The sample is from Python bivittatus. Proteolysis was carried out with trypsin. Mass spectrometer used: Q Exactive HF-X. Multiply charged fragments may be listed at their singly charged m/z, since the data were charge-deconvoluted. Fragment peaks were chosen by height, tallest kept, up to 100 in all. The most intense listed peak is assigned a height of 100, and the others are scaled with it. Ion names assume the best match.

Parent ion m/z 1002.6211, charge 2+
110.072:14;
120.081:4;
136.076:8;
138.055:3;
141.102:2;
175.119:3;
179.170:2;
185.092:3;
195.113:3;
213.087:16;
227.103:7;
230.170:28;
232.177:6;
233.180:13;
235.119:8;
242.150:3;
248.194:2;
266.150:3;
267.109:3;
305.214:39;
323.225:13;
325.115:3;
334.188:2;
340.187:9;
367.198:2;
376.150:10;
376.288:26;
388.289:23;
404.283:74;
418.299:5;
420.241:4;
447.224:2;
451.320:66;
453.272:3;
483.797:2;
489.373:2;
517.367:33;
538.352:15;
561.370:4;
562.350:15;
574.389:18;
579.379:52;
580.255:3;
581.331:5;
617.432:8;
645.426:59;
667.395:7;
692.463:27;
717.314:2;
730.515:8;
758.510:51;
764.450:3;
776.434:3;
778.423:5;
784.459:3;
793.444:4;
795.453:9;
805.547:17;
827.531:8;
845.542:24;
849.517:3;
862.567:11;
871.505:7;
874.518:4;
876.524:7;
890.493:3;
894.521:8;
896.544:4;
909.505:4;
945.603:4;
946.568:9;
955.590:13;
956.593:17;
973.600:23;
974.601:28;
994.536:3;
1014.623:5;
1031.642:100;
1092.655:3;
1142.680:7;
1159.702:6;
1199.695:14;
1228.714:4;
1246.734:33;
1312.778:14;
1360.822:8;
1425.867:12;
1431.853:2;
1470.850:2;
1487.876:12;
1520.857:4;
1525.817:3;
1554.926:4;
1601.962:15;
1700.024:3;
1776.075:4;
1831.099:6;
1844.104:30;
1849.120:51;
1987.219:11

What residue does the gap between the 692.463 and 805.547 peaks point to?
The residue mass of leucine or isoleucine (L/I) is 113.084, which matches the gap of 113.084.

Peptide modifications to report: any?
Yes (a TMTpro tag on the N-terminus and a TMTpro tag on K13).

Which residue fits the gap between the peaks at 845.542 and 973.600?
The peaks are 128.058 apart, matching glutamine (Q) with residue mass 128.059.

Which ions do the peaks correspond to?
1031.642 y6 | 404.283 b1 | 451.320 y1 | 645.426 b4 | 579.379 y2 | 758.510 b5 | 305.214 cleaved tag | 517.367 b2 | 1246.734 y8 | 692.463 y3 | 376.288 a1 | 845.542 b6 | 973.600 b7 | 574.389 b3 | 805.547 y4 | 562.350 y2-NH3 | 1312.778 b10 | 1199.695 b9 | 955.590 b7-H2O | 1487.876 y11 | 1425.867 b11 | 340.187 internal-PEL | 827.531 b6-H2O | 617.432 a4 | 730.515 a5 | 227.103 internal-PE | 1142.680 y7-NH3 | 1159.702 y7 | 1014.623 y6-NH3 | 581.331 internal-PELIQ | 1228.714 y8-H2O | 945.603 a7 | 561.370 y2-H2O | 453.272 internal-PELI | 242.150 internal-IQ | 489.373 a2 | 1470.850 y11-NH3

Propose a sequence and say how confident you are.
(+304.21)-VLGAISQPELIQK(+304.21)
Certainty: 0.99

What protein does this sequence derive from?
Aminopeptidase (NPEPPS, A0A9F2KV83), residues 738 to 750.

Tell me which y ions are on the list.
y1, y2, y3, y4, y6, y7, y8 and y11.

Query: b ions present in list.
b1, b2, b3, b4, b5, b6, b7, b9, b10 and b11.

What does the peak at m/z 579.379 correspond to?
What appears at m/z 579.379 is y2, namely the last 2 residues (QK), charge 1+.